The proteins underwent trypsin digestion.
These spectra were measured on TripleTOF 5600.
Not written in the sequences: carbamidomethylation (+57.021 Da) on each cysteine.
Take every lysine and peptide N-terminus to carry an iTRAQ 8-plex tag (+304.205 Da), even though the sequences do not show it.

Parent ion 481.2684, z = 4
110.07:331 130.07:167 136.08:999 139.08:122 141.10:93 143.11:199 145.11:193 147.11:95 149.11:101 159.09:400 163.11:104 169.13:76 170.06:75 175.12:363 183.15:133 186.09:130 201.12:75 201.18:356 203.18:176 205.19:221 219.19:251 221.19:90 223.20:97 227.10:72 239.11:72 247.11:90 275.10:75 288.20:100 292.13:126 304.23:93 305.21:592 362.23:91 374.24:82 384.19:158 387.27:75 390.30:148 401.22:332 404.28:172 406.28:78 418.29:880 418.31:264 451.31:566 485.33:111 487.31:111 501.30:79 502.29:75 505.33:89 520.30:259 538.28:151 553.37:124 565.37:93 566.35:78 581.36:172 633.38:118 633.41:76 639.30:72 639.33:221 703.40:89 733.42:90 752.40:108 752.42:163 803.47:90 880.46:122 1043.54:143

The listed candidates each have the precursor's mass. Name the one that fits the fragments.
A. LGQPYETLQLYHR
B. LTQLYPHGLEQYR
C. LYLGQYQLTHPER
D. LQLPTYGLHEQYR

Candidate C, LYLGQYQLTHPER. For the b and y ions, the match counts are 2 for A, 2 for B, 9 for C and 2 for D.

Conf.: confident
Annotated peaks: y1 = 175.12; y3 = 401.22; y4 = 538.28; y5 = 639.33; y6 = 752.40; y7 = 880.46; y8 = 1043.54; b1 = 418.29; b2 = 581.36; y3-NH3 = 384.19; b10-H2O++ = 752.42; a1 = 390.30; a2 = 553.37; H immonium = 110.07; Y immonium = 136.08